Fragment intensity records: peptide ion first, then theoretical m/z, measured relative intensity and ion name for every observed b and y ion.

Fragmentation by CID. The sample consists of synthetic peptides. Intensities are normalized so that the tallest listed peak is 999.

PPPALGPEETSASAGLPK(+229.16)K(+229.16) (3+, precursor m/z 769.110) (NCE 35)
[363.203]=50 b4
[376.276]=150 y1
[415.797]=200 y3++
[476.287]=100 b5
[500.850]=100 y5++
[536.368]=100 y6++
[579.884]=100 y7++
[615.403]=100 y8++
[658.919]=100 y9++
[709.443]=200 y10++
[733.534]=200 y2
[759.404]=50 b8
[773.964]=50 y11++
[830.586]=450 y3
[838.485]=50 y12++
[887.012]=600 y13++
[888.446]=200 b9
[915.522]=949 y14++
[943.670]=50 y4
[965.528]=50 b18++
[972.064]=450 y15++
[1000.692]=100 y5
[1007.583]=150 y16++
[1056.109]=999 y17++
[1076.526]=100 b11
[1104.636]=50 y18++
[1362.654]=50 b15

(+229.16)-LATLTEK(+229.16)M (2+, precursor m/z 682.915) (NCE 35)
[343.254]=640 b1
[414.291]=406 b2
[507.316]=531 y2
[515.339]=406 b3
[608.389]=999 b7++
[628.423]=359 b4
[636.359]=281 y3
[729.471]=234 b5
[737.406]=624 y4
[850.491]=375 y5
[858.513]=406 b6
[951.538]=640 y6
[1022.575]=921 y7

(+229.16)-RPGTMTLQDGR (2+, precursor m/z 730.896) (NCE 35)
[232.140]=380 y2
[345.182]=30 y6++
[347.167]=30 y3
[386.271]=220 b1
[386.720]=30 b5++
[437.244]=20 b6++
[475.226]=20 y4
[493.786]=20 b7++
[557.816]=20 b8++
[588.310]=20 y5
[615.329]=300 b9++
[641.393]=20 b4
[643.840]=130 b10++
[689.358]=40 y6
[772.434]=20 b5
[820.398]=10 y7
[921.446]=20 y8
[986.565]=30 b7
[1075.520]=529 y10
[1114.624]=50 b8
[1229.651]=999 b9
[1286.672]=40 b10

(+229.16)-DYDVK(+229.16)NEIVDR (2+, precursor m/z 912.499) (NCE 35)
[290.146]=20 y2
[345.197]=100 b1
[389.214]=20 y3
[502.298]=80 y4
[508.260]=40 b2
[540.310]=30 b5++
[601.359]=330 y8++
[623.287]=390 b3
[631.341]=10 y5
[658.872]=40 y9++
[661.853]=80 b7++
[718.395]=150 b8++
[722.356]=40 b4
[740.404]=999 y10++
[745.384]=40 y6
[767.930]=70 b9++
[825.443]=420 b10++
[1079.614]=70 b5
[1102.642]=60 y7
[1193.657]=50 b6
[1201.710]=270 y8
[1316.737]=20 y9
[1322.699]=90 b7
[1435.783]=20 b8
[1479.800]=50 y10
[1649.879]=330 b10

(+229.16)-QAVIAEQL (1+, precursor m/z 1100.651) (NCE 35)
[358.229]=150 b1
[429.266]=280 b2
[528.334]=659 b3
[641.418]=789 b4
[712.456]=579 b5
[841.498]=999 b6
[969.557]=979 b7

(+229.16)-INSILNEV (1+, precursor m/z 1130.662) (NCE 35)
[343.254]=40 b1
[457.297]=110 b2
[544.329]=270 b3
[657.413]=509 b4
[770.497]=559 b5
[884.540]=460 b6
[1013.583]=999 b7

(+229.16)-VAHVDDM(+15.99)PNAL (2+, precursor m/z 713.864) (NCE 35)
[329.239]=20 b1
[400.276]=30 b2
[414.235]=220 y4
[433.732]=60 b6++
[507.250]=240 b7++
[537.335]=80 b3
[555.776]=20 b8++
[561.270]=70 y5
[612.798]=450 b9++
[636.403]=110 b4
[648.316]=999 b10++
[676.297]=20 y6
[751.430]=100 b5
[791.324]=20 y7
[866.457]=220 b6
[890.392]=20 y8
[1013.492]=519 b7
[1027.451]=10 y9
[1098.488]=20 y10

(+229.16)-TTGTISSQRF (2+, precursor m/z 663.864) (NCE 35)
[331.218]=40 b1
[432.266]=20 b2
[450.246]=10 y3
[489.287]=20 b3
[498.759]=10 y9++
[537.278]=30 y4
[581.325]=280 b9++
[590.335]=999 b4
[624.310]=70 y5
[703.419]=110 b5
[737.394]=20 y6
[790.451]=90 b6
[838.442]=20 y7
[877.483]=30 b7
[895.463]=70 y8
[996.511]=100 y9
[1005.541]=40 b8